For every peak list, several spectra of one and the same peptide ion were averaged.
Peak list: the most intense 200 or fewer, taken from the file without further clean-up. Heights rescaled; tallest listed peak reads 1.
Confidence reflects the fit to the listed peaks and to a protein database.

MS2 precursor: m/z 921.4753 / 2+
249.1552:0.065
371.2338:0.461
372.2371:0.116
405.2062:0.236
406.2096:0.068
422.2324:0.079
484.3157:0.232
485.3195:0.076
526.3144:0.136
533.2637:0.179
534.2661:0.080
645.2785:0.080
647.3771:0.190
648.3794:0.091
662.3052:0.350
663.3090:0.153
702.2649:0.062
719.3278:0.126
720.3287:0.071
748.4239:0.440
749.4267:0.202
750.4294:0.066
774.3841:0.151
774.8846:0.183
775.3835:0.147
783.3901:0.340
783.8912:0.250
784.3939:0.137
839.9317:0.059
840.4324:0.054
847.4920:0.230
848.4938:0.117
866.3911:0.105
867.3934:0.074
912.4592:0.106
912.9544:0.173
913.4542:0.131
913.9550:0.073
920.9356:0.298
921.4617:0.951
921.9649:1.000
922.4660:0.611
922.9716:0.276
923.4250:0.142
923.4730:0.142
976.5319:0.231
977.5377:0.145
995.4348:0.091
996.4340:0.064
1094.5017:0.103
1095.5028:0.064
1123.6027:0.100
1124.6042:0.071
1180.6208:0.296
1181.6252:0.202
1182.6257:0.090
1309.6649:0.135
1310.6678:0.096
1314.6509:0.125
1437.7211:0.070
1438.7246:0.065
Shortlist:
- YLQQEGFEVTYLPVR [99%]
Mods: none
Chemical formula: C86H128N20O25
Cleavages seen: 12 of 14
Residues whose order the peaks leave open: P13-R15
Assignments:
mz,ion
921.9649,precursor(2+) isotope
921.4617,precursor(2+)
922.4660,precursor(2+) 2nd isotope
371.2338,y3
748.4239,y6
662.3052,b5
783.3901,y13(2+)
1180.6208,y10
922.9716,precursor(2+) 3rd isotope
783.8912,y13(2+) isotope
405.2062,b3
484.3157,y4
976.5319,y8
847.4920,y7
1181.6252,y10 isotope
749.4267,y6 isotope
647.3771,y5
774.8846,y13-17(2+)
533.2637,b4
912.9544,precursor-17(2+)
663.3090,b5 isotope
774.3841,y13-18(2+)
775.3835,y13-17(2+) isotope
977.5377,y8 isotope
784.3939,y13(2+) 2nd isotope
1309.6649,y11
913.4542,precursor-17(2+) isotope
719.3278,b6
848.4938,y7 isotope
372.2371,y3 isotope
912.4592,precursor-18(2+)
866.3911,b7
1094.5017,b9
1123.6027,y9
1310.6678,y11 isotope
995.4348,b8
648.3794,y5 isotope
1182.6257,y10 2nd isotope
534.2661,b4 isotope
645.2785,b5-17
485.3195,y4 isotope
867.3934,b7 isotope
913.9550,precursor-17(2+) 2nd isotope
1124.6042,y9 isotope
720.3287,b6 isotope
1437.7211,y12
406.2096,b3 isotope
750.4294,y6 2nd isotope
1438.7246,y12 isotope
249.1552,a2
996.4340,b8 isotope
1095.5028,b9 isotope
839.9317,y14(2+)
840.4324,y14(2+) isotope

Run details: Species of origin: Zea mays. Precursor fragmentation: CID.